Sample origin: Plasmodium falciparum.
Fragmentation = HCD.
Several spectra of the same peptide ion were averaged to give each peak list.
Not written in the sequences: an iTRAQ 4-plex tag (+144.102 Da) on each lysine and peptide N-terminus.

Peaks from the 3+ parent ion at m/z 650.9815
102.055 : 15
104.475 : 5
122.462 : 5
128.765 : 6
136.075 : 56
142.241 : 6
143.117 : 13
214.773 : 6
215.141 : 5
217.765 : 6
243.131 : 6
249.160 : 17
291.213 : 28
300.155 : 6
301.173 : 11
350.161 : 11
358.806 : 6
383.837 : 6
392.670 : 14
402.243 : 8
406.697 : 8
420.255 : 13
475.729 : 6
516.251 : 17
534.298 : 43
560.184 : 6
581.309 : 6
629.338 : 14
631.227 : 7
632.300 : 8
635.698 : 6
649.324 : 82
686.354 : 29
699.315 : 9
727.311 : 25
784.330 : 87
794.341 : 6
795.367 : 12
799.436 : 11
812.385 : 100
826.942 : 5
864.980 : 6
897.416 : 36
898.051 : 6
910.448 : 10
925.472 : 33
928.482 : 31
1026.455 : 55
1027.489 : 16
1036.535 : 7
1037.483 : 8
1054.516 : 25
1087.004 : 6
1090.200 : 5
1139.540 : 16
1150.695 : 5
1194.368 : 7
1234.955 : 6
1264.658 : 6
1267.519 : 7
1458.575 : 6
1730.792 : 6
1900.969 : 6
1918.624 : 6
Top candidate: STS(+79.97)NIGIELYDNEK
Estimated probability: 60%
Lower-ranked matches: ST(+79.97)SNIGIELYDNEK [20%]; S(+79.97)TSNIGIELYDNEK [15%]
The fragments leave the site open.
Peak identities under the best match: 812.385 = y5, 784.330 = b6, 649.324 = y4, 136.075 = immonium Y, 1026.455 = b8, 534.298 = y3, 897.416 = b7, 925.472 = y6, 928.482 = b8-H3PO4, 686.354 = b6-H3PO4, 291.213 = y1, 727.311 = b5, 1054.516 = y7, 516.251 = b4-H3PO4, 1139.540 = b9, 102.055 = immonium E, 629.338 = b5-H3PO4, 420.255 = y2, 795.367 = y5-NH3, 799.436 = b7-H3PO4, 699.315 = a5, 1037.483 = y7-NH3, 632.300 = y4-NH3, 402.243 = y2-H2O, 406.697 = y5++, 243.131 = int. IE, 300.155 = int. GIE, 215.141 = int. IE-CO